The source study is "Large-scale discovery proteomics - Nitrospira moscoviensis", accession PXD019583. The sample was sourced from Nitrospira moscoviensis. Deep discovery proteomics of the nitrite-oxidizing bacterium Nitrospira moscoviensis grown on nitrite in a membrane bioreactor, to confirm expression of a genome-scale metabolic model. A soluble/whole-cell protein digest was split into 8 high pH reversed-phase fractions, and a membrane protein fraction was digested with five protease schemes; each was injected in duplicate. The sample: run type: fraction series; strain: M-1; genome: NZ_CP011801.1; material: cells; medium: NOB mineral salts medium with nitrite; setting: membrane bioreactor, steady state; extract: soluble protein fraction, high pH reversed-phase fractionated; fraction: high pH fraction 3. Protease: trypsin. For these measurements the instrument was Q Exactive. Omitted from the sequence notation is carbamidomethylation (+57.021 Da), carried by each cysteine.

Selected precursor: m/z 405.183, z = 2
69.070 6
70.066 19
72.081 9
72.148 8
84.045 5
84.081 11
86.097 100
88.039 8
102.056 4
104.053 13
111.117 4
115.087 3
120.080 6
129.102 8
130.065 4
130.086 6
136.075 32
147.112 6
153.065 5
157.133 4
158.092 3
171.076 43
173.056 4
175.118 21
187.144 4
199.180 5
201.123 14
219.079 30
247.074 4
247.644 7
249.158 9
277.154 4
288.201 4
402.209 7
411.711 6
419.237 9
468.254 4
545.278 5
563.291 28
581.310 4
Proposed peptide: DMGSPFR (prob. 0.80)
Measured neutral mass: 808.351 Da
Fragment assignments: 70.07 is immonium P; 88.04 is a1; 104.05 is immonium M; 120.08 is immonium F; 158.09 is y1-NH3; 175.12 is y1; 219.08 is a2; 247.07 is b2; 402.21 is y3-NH3; 419.24 is y3; 545.28 is y5-H2O; 563.29 is y5